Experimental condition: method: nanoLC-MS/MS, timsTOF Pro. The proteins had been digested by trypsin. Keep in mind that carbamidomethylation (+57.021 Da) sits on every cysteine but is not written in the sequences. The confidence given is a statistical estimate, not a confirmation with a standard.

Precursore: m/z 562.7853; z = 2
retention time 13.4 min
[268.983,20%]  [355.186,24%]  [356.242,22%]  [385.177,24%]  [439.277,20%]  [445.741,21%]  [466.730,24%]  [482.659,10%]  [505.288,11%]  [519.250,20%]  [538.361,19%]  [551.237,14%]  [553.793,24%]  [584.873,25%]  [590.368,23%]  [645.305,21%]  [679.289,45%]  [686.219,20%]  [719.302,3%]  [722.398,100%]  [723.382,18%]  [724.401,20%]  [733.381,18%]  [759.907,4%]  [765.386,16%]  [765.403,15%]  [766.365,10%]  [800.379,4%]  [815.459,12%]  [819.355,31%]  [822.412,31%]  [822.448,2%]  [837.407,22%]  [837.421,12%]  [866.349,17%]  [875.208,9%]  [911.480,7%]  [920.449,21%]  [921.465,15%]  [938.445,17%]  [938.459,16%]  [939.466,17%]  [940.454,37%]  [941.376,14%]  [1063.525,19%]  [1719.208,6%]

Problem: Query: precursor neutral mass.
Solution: It comes to 1123.556 Da, via (m/z − 1.00728) × 2.

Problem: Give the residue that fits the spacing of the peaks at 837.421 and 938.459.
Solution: The interval measures 101.038 and matches threonine (T), residue mass 101.048.

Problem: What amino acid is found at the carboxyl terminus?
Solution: K (lysine).

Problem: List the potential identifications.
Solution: SVTDFEWLK, 0.98

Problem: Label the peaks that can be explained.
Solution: 385.18 (b4-18); 679.29 (b6); 722.40 (y5); 837.42 (y6); 920.45 (y7-18); 938.46 (y7); 939.47 (y7 isotope)

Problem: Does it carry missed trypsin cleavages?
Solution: None present.

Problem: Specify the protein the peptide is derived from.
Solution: Dynein axonemal heavy chain 8 (Dnah8, Q91XQ0), residues 2017 to 2025.

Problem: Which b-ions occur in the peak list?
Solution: b6.

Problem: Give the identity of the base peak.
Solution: mz=722.398; ion=y5; description=the last 5 residues (FEWLK), charge 1+